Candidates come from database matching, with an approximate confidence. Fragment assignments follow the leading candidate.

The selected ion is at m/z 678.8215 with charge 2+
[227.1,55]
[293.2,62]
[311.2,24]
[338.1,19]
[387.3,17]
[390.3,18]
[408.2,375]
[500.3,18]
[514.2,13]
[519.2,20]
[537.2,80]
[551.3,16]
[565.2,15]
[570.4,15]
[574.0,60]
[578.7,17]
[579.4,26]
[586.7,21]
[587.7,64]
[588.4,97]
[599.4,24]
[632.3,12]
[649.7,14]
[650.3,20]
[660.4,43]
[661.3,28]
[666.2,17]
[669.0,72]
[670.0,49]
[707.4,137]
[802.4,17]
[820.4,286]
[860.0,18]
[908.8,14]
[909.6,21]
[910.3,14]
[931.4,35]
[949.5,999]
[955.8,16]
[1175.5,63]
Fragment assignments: [(227.1, "b2-17"), (293.2, "y2-18"), (311.2, "y2"), (408.2, "y3"), (519.2, "y4-18"), (537.2, "y4"), (588.4, "b11(2+)"), (650.3, "y5"), (707.4, "b7"), (802.4, "b8-18"), (820.4, "b8"), (931.4, "b9-18"), (949.5, "b9"), (1175.5, "b11")]
Leading candidate: KN[+0.9840]GSYGVIEPEY
Confidence: highly likely
Modified residues: deamidation on N2
Chemical formula: C61H89N13O22
Theoretical neutral mass: 1355.6245 Da
Mass error: +2.9 ppm
Cleavages seen: 5 of 11
Measured neutral mass: 1355.628 Da
Order taken from the database: K1-V7

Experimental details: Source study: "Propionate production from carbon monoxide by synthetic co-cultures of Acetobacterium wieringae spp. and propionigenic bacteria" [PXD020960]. Organisms in this study: Acetobacterium wieringae and Anaerotignum neopropionicum DSM 3847. The sample: strain: Acetobacterium wieringae strain JM + Anaerotignum neopropionicum DSM 3847; material: cell pellet; treatment: carbon monoxide with 20 mM acetate; medium: basal medium with 1 mM formate, 0.1 g/L yeast extract, 20 mM acetate, CO/N2/CO2 (50:30:20) headspace; time: day 15; extract: SDS lysate, in-gel trypsin digest; fraction: gel slice 3. The digesting enzyme was trypsin. MS instrument: LTQ Orbitrap | fragmentation: CID. Expect fragment mass errors of up to 0.5 m/z.